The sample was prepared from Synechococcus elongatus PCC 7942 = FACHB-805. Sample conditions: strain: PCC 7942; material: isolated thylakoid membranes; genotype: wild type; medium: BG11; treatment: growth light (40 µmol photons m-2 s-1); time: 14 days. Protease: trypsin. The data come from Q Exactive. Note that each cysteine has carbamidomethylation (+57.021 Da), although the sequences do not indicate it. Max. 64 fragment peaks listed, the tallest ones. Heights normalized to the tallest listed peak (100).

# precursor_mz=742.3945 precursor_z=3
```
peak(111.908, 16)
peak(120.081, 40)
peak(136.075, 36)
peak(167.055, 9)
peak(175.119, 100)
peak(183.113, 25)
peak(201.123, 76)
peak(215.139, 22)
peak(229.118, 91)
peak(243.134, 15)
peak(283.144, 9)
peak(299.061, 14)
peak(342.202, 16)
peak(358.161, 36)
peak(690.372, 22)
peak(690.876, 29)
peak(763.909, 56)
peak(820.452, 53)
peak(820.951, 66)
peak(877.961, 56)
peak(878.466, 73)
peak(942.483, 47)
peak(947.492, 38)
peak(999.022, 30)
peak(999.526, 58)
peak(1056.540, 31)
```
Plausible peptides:
#1 IDLEDIFYLRPVGQYLDR [0.99]
Mods: none; Calculated mass: 2224.1528 Da; Precursor mass error: +4.0 ppm; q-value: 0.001; Species: Synechococcus elongatus; Order not shown by the fragments: Y8-R10, P11-D17
Marked peaks: imm F (120.081), imm Y (136.075), y1 (175.119), a2 (201.123), internal LE-CO (215.139), b2 (229.118), internal LE (243.134), b3 (342.202), internal DLE (358.161), y11++ (690.372), y11++ M+1 (690.876), y12++ (763.909), y13++ (820.452), y13++ M+1 (820.951), y14++ (877.961), y14++ M+1 (878.466), y15++ (942.483), y8 (947.492), y16++ (999.022), y16++ M+1 (999.526), y17++ (1056.540)